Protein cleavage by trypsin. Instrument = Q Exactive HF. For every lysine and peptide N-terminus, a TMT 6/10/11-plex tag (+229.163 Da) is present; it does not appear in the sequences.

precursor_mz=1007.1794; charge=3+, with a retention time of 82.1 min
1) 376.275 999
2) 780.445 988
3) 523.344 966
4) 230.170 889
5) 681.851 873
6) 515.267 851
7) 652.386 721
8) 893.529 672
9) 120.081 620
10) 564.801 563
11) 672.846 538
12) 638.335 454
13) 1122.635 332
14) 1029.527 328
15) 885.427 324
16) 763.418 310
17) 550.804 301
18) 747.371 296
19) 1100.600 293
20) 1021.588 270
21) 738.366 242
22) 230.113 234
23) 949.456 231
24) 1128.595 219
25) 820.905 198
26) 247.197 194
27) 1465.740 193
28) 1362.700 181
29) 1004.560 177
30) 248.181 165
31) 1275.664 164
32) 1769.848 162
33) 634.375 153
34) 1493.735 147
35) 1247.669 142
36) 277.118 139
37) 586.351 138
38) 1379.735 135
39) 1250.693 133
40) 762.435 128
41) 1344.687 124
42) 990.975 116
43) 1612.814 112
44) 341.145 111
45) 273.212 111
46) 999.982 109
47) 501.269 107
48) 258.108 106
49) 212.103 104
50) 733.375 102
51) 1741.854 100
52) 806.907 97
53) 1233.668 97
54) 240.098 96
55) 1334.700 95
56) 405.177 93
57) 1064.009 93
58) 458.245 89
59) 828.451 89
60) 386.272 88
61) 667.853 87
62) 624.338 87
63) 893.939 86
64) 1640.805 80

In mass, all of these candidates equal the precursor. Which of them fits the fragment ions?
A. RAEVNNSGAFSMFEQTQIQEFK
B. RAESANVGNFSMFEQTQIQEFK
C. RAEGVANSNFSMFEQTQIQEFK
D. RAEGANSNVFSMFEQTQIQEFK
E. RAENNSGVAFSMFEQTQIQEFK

The peptide is RAEGANSNVFSMFEQTQIQEFK (D).

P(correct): 0.99
Annotated peaks:
imm. F: 120.081
int QT-H2O: 212.103
int QT: 230.113
whole tag: 230.170
int EQ-H2O: 240.098
int EQ: 258.108
int FE: 277.118
y1: 376.275
b1: 386.272
int FEQ: 405.177
b7(2+): 458.245
b8(2+): 515.267
y2: 523.344
b9(2+): 564.801
b3: 586.351
y3-H2O: 634.375
b10(2+): 638.335
y3: 652.386
b11-H2O(2+): 672.846
b11(2+): 681.851
b12-H2O(2+): 738.366
b12(2+): 747.371
y4-H2O: 762.435
y4-NH3: 763.418
y4: 780.445
b13(2+): 820.905
b6: 828.451
b14(2+): 885.427
y5: 893.529
b15(2+): 949.456
b16-H2O(2+): 990.975
b16(2+): 999.982
y6-NH3: 1004.560
y6: 1021.588
b8: 1029.527
b17(2+): 1064.009
a9: 1100.600
y7: 1122.635
b9: 1128.595
y8-NH3: 1233.668
a10: 1247.669
y8: 1250.693
b10: 1275.664
a11: 1334.700
b11-H2O: 1344.687
b11: 1362.700
y9: 1379.735
a12: 1465.740
b12: 1493.735
a13: 1612.814
b13: 1640.805
a14: 1741.854
b14: 1769.848